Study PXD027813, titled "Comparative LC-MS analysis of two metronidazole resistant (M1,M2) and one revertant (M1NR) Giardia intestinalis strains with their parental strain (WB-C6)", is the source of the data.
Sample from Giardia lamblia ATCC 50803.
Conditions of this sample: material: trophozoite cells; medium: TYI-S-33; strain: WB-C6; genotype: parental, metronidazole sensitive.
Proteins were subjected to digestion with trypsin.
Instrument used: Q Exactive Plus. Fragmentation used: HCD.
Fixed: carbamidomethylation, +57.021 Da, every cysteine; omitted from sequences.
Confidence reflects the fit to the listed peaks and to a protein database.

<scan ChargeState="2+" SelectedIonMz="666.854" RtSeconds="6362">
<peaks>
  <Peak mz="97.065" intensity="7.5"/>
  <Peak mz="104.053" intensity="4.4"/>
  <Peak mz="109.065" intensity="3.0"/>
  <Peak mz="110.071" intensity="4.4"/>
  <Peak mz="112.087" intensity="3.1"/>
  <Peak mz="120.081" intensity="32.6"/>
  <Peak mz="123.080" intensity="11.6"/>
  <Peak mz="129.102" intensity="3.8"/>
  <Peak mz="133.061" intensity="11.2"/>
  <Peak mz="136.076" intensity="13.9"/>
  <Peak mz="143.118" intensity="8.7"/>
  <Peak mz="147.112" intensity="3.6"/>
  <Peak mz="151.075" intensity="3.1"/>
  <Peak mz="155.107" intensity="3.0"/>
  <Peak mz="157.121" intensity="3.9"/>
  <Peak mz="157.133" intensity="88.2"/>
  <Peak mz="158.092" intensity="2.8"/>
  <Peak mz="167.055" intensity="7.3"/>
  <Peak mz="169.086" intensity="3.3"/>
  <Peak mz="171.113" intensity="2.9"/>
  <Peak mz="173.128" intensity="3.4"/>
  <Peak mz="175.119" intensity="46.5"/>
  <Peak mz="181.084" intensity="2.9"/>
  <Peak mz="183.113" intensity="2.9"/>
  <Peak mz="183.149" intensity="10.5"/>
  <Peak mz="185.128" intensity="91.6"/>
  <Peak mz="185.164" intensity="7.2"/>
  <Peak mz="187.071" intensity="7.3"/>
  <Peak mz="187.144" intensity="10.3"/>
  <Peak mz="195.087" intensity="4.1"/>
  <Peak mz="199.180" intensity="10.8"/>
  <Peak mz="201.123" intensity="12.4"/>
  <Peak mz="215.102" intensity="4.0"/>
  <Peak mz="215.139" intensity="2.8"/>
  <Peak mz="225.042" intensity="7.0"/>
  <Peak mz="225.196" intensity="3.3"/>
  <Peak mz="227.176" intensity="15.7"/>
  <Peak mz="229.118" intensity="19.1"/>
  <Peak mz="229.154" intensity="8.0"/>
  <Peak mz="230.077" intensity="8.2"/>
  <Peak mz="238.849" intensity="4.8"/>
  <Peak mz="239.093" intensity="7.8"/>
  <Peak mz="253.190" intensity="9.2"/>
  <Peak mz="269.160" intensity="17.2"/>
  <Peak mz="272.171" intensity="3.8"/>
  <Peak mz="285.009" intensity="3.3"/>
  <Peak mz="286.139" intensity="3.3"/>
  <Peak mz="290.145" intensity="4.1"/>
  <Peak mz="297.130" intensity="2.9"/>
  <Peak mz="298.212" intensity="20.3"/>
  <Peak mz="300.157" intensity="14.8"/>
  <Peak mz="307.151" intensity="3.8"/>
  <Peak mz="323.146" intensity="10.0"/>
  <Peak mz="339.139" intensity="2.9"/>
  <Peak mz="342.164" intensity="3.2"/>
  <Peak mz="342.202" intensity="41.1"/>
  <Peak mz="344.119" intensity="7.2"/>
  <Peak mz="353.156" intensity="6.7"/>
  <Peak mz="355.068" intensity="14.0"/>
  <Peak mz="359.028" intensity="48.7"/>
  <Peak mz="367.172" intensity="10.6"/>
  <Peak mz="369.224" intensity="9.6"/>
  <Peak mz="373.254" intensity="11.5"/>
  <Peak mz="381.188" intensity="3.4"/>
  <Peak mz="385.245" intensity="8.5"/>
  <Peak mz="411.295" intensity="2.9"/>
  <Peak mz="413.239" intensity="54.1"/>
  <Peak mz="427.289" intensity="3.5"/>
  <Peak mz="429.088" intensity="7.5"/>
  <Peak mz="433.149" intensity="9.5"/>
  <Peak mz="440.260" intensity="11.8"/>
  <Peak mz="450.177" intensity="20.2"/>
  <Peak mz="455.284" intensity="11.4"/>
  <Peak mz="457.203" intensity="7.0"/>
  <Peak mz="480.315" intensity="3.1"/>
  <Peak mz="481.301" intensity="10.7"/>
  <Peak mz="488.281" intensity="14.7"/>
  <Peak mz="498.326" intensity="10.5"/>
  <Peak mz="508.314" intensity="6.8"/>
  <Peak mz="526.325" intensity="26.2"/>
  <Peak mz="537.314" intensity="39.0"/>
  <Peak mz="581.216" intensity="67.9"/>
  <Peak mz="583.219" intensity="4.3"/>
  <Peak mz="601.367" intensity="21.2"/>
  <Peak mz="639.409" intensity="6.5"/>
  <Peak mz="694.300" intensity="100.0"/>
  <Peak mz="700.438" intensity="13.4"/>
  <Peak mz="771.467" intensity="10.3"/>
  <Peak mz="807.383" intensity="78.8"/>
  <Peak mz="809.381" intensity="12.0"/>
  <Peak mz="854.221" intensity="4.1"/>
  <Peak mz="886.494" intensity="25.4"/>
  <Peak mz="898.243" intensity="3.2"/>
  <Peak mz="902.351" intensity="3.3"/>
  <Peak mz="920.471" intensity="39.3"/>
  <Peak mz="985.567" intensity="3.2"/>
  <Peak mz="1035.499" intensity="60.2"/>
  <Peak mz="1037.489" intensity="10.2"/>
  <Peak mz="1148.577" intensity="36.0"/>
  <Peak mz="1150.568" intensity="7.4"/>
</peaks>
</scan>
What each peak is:
694.300  y5
185.128  b2
157.133  a2
807.383  y6
581.216  y4
1035.499  y8
413.239  b4
175.119  y1
342.202  LLD internal
920.471  y7
1148.577  y9
526.325  b5
298.212  b3
450.177  y3
229.118  LD internal
227.176  LL internal
201.123  LD-CO internal
455.284  LLDL internal
199.180  LL-CO internal
498.326  a5
433.149  y3-NH3
385.245  a4
508.314  b5-H2O
639.409  b6
104.053  imm. M
290.145  y2
112.087  imm. R-NH3
339.139  y5-NH3++
158.092  y1-NH3
Matches: {"ALLDLLIMCDR": "65%", "ALLDLIIMCDR": "30%"}
Precursor neutral mass: 1331.693 Da